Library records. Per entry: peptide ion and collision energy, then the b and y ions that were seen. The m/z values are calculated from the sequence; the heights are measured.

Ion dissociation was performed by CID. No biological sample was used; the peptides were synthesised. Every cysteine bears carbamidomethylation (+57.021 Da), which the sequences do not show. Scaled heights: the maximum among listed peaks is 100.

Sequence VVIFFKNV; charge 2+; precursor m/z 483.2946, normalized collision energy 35
199.144 48 b2
232.129 5 y2
312.228 18 b3
327.684 2 y5(2+)
360.224 8 y3
384.226 24 y6(2+)
424.755 6 b7(2+)
433.760 5 y7(2+)
459.297 16 b4
507.293 24 y4
606.365 9 b5
654.361 50 y5
734.460 8 b6
767.445 100 y6
848.503 9 b7
866.513 4 y7

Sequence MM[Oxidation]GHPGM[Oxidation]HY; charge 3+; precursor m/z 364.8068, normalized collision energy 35
182.081 12 y1
237.085 8 b4(2+)
262.102 1 y4(2+)
279.083 20 b2
310.628 83 y5(2+)
379.158 4 y6(2+)
407.669 35 y7(2+)
456.170 33 b8(2+)
473.164 33 b4
481.186 100 y8(2+)
523.197 2 y4
620.250 10 y5

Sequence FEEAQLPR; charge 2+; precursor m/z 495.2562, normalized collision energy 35
175.119 3 y1
272.172 31 y2
277.118 55 b2
357.201 1 y6(2+)
385.256 26 y3
406.161 17 b3
421.722 2 y7(2+)
477.198 28 b4
513.314 20 y4
584.352 31 y5
605.257 9 b5
713.394 100 y6
718.341 15 b6
842.437 4 y7

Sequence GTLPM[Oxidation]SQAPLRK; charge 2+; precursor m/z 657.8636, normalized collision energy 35
303.214 2 y2
416.298 2 y3
473.761 2 y8(2+)
513.351 30 y4
522.287 100 y9(2+)
578.829 12 y10(2+)
584.388 11 y5
629.353 1 y11(2+)
712.446 3 y6
731.339 1 b7
799.478 8 y7
802.376 4 b8
946.514 2 y8
1043.567 17 y9
1168.614 2 b11